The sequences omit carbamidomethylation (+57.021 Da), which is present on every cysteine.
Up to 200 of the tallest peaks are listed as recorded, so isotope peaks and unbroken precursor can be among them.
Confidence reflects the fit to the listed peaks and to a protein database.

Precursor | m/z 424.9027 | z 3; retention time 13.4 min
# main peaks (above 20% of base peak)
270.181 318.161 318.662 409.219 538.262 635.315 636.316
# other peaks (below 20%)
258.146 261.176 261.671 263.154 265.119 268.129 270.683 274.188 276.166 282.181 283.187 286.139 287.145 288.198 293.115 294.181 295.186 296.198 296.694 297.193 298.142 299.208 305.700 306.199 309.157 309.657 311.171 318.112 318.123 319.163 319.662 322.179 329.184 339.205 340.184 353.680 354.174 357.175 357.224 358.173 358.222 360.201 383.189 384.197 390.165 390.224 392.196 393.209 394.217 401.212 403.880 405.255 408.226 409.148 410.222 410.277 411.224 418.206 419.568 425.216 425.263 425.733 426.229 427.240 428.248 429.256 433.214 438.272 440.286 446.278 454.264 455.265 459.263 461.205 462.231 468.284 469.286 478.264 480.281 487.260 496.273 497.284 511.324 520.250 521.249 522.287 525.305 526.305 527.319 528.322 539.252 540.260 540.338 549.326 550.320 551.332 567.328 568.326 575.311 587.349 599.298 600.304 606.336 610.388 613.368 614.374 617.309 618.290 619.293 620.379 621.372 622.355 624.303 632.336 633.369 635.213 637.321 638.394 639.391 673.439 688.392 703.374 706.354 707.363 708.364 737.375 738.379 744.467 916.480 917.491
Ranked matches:
1) VKEPIAPEYAR - high, 99%
Matched intensity: 63%
Labelled peaks: 258.146 internal KE, 265.119 internal EY-CO, 282.181 internal PIA, 283.187 internal PIA isotope, 293.115 internal EY, 298.142 internal APE, 309.157 y5-H2O++, 309.657 y5-H2O++ isotope, 318.161 y5++, 318.662 y5++ isotope, 319.163 y5++ 2nd isotope, 319.662 y5++ 3rd isotope, 339.205 b3-H2O, 340.184 b3-NH3, 353.680 y6++, 390.165 internal PEY, 392.196 y3-NH3, 401.212 y7-H2O++, 409.219 y3, 410.222 y3 isotope, 411.224 internal EPIA, 454.264 b4, 455.265 b4 isotope, 461.205 internal APEY, 468.284 internal KEPI, 469.286 internal KEPI isotope, 520.250 y4-H2O, 521.249 y4-H2O isotope, 538.262 y4, 550.320 b5-NH3, 617.309 y5-H2O, 618.290 y5-NH3, 619.293 y5-NH3 isotope, 620.379 b6-H2O, 635.315 y5, 636.316 y5 isotope, 637.321 y5 2nd isotope, 706.354 y6, 707.363 y6 isotope, 708.364 y6 2nd isotope, 916.480 y8, 917.491 y8 isotope

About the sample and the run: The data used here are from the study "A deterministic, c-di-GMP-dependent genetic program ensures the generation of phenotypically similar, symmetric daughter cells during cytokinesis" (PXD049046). The biological material was derived from Myxococcus xanthus. Sample conditions: material: cells; treatment: biotin 100 µM and cephalexin 35 µg/ml; time: 4 h; medium: 1% CTT liquid medium; extract: streptavidin enrichment of biotinylated proteins, on-bead tryptic digest. Peptides were produced with trypsin as the protease. Acquired on Orbitrap Exploris 480 with HCD.